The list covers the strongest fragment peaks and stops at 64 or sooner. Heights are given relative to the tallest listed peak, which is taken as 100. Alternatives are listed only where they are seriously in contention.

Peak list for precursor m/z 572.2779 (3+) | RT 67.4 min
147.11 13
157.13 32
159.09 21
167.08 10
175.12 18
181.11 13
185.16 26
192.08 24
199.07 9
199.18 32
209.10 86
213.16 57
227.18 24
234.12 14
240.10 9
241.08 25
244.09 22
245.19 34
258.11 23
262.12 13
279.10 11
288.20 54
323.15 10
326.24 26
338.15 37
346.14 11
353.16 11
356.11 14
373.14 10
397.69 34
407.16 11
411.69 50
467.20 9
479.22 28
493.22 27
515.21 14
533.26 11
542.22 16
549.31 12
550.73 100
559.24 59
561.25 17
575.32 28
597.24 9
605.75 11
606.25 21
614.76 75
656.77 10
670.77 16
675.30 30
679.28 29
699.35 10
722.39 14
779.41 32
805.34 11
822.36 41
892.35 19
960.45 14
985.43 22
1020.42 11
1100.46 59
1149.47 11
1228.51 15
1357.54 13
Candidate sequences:
- AHNTHNFYDQELIL: 0.99
Calculated mass: 1713.8111 Da; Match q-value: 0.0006; Protein match: protein-glutamine gamma-glutamyltransferase (TGM3, F6YMM5); Species: Equus caballus; Neutral mass: 1713.812 Da; Peptide ends: one end was not made by the enzyme; Stretches of unproven order: A1-H2, T4-H5
Peaks accounted for: [(245.19, "y2+"), (209.10, "b2+"), (323.15, "b3+"), (561.25, "b5+"), (675.30, "b6+"), (338.15, "b6++"), (822.36, "b7+"), (411.69, "b7++"), (985.43, "b8+"), (493.22, "b8++"), (1100.46, "b9+"), (550.73, "b9++"), (1228.51, "b10+"), (614.76, "b10++"), (679.28, "b11++"), (227.18, "y2-H2O+"), (805.34, "b7-NH3+"), (542.22, "b9-NH3++"), (605.75, "b10-H2O++"), (606.25, "b10-NH3++"), (670.77, "b11-NH3++"), (181.11, "a2+"), (533.26, "a5+"), (234.12, "int NF-CO"), (240.10, "int QE-H2O"), (244.09, "int DQ"), (258.11, "int QE"), (262.12, "int NF"), (279.10, "int YD"), (353.16, "int HNT"), (373.14, "int DQE"), (407.16, "int YDQ"), (467.20, "int NTHN")]

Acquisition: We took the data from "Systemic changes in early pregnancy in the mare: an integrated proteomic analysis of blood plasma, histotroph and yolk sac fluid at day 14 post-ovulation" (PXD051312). Species sampled: Equus caballus. The proteins had been digested by trypsin. Fragmentation type: HCD.